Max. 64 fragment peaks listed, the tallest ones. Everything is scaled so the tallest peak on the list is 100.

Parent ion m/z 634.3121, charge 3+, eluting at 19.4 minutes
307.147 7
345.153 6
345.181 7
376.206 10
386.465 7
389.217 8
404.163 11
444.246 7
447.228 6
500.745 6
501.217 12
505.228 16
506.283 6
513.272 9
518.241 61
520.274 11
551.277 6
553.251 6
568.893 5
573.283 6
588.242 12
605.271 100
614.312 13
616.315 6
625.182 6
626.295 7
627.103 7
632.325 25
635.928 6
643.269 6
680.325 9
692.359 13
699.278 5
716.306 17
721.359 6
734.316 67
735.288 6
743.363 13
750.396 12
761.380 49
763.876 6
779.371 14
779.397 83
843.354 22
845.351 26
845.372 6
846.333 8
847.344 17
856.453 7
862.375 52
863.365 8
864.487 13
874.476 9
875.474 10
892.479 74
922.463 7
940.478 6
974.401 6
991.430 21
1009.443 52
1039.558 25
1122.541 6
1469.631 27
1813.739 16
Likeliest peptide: SKEVSTFIFQESPNC[+57.0215]K
Probability correct: 99%
Elemental formula: C83H129N21O28S
Share of listed intensity explained: 73%
Source protein: S15 sporozoite-expressed protein (PBANKA_1422900, A0A509AUC3)
Residues: 324-339
Protein's organism: Plasmodium berghei
Fragment assignments: 307.15 [y2+ +C[+57.0215]K], 518.24 [y4+ +PN], 605.27 [y5+ +S], 734.32 [y6+ +E], 862.38 [y7+ +Q], 1009.44 [y8+ +F], 505.23 [y8++], 1122.54 [y9+ +I], 345.18 [b3+ +SKE], 444.25 [b4+ +V], 632.33 [b6+ +ST], 779.40 [b7+ +F], 892.48 [b8+ +I], 1039.56 [b9+ +F], 520.27 [b9++], 404.16 [y3-NH3+], 501.22 [y4-NH3+], 588.24 [y5-NH3+], 716.31 [y6-H2O+], 845.35 [y7-NH3+], 991.43 [y8-H2O+], 553.25 [y9-NH3++], 626.30 [y10-H2O++], 513.27 [b5-H2O+], 614.31 [b6-H2O+], 761.38 [b7-H2O+], 874.48 [b8-H2O+], 864.49 [a8+], 389.22 [internal-IFQ], 875.47 [b8-H2O+ iso1]

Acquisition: Peptides were generated by digestion with trypsin. The instrument in this experiment was timsTOF Pro.